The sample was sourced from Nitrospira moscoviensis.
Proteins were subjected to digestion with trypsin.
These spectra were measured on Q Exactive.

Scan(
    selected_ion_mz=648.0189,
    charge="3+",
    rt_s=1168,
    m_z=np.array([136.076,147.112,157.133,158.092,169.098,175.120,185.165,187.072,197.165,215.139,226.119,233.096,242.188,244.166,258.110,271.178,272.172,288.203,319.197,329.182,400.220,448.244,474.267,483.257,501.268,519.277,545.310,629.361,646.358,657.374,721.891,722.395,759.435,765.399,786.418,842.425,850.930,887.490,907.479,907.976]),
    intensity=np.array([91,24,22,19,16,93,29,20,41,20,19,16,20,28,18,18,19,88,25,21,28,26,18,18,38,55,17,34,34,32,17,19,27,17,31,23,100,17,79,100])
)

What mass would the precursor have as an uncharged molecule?
First m/z − 1.00728, then × 3: 1941.035 Da.

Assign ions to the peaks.
y1-NH3 = 158.092, y1 = 175.120, internal GE = 187.072, internal IT = 215.139, b2 = 242.188, internal AGE = 258.110, y2-NH3 = 271.178, y2 = 288.203, y3-NH3 = 400.220, y4 = 474.267, b9-H2O++ = 519.277, y5 = 545.310, y6 = 646.358, y12++ = 657.374, y13++ = 721.891, y13++ isotope = 722.395, y7 = 759.435, y14++ = 786.418, y15-NH3++ = 842.425, y15++ = 850.930, y8 = 887.490, y16++ = 907.479, y16++ isotope = 907.976

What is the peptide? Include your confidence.
KLEEEARQAQITAGELR (confidence 99%)

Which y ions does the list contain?
y1, y2, y4, y5, y6, y7, y8, y12, y13, y14, y15 and y16.

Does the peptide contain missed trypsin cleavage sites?
2 skipped, after K1 and R7.

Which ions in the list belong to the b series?
b2.